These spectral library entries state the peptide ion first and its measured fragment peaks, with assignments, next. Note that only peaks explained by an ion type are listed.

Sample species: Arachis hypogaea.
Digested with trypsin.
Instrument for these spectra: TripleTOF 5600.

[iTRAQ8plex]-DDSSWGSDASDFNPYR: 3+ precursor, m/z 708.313
136.075	70	imm Y
159.091	100	imm W
175.118	51	y1+
321.151	14	y2-NH3+
418.211	24	y3-NH3+
420.246	42	b1+
435.239	47	y3+
532.252	14	y4-NH3+
535.273	41	b2+
549.284	23	y4+
594.299	15	a3+
622.300	38	b3+
691.314	50	b4-H2O+
696.348	56	y5+
811.375	11	y6+
895.416	15	b5+
898.390	11	y7+
969.432	41	y8+
1171.508	27	y10+
1228.545	13	y11+
Estimated confidence: high, 99%

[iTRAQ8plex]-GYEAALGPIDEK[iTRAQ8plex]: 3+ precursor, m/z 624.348
136.075	34	imm Y
362.233	23	b1+
451.315	100	y1+
497.293	15	a2+
525.296	29	b2+
580.354	22	y2+
626.347	24	a3+
654.333	31	b3+
695.391	28	y3+
697.380	24	a4+
725.381	10	b4+
796.425	39	b5+
962.556	9	y6+
Estimated confidence: high, 99%

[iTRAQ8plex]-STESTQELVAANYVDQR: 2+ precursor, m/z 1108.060
175.119	11	y1+
286.151	9	y2-NH3+
303.181	100	y2+
305.216	9	tag ion
392.241	9	b1+
418.206	6	y3+
493.290	6	b2+
594.341	6	a3+
622.334	23	b3+
794.396	9	y6+
810.426	15	b5+
865.427	18	y7+
936.460	13	y8+
938.493	11	b6+
1035.530	22	y9+
1067.535	14	b7+
1099.055	32	p-H2O++
1099.536	13	p-NH3++
1180.619	22	b8+
1277.671	40	y11+
1279.682	13	b9+
1405.700	9	y12+
Estimated confidence: high, 99%

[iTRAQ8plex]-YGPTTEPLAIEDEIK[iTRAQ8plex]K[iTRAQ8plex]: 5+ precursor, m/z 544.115
102.056	17	imm E
136.076	52	imm Y
282.183	20	int. PLA
305.212	55	tag ion
440.278	26	a1+
451.320	100	y1+
468.276	75	b1+
498.858	8	y3++
525.293	85	b2+
705.386	12	b4-H2O+
723.410	9	b4+
806.435	19	b5-H2O+
824.442	13	b5+
883.608	26	y2+
1032.520	11	b7-H2O+
1351.800	15	y6-H2O+
1369.799	17	y6+
Estimated confidence: high, 99%

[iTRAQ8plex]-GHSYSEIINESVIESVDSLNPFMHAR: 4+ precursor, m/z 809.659
110.074	40	imm H
136.077	40	imm Y
175.119	46	y1+
217.083	24	int. SE
357.180	27	int. INE
362.233	35	b1+
375.203	32	b4++
383.213	19	y3+
418.714	25	b5++
483.236	100	b6++
499.298	27	b2+
514.248	24	y4+
568.323	24	b3-H2O+
585.288	16	y10-H2O++
586.328	67	b3+
596.317	25	b8++
644.318	14	y17+++
653.341	24	b9++
717.857	17	b10++
749.391	23	b4+
758.384	98	y6+
818.423	24	b5-H2O+
836.423	24	b5+
872.425	17	y7+
947.465	61	b6-H2O+
965.455	83	b6+
985.507	24	y8+
1050.545	30	a7+
1072.538	67	y9+
1078.540	43	b7+
1187.557	36	y10+
1373.663	17	y12+
1486.729	16	b24-H2O++
1602.811	17	b12-H2O+
Estimated confidence: high, 99%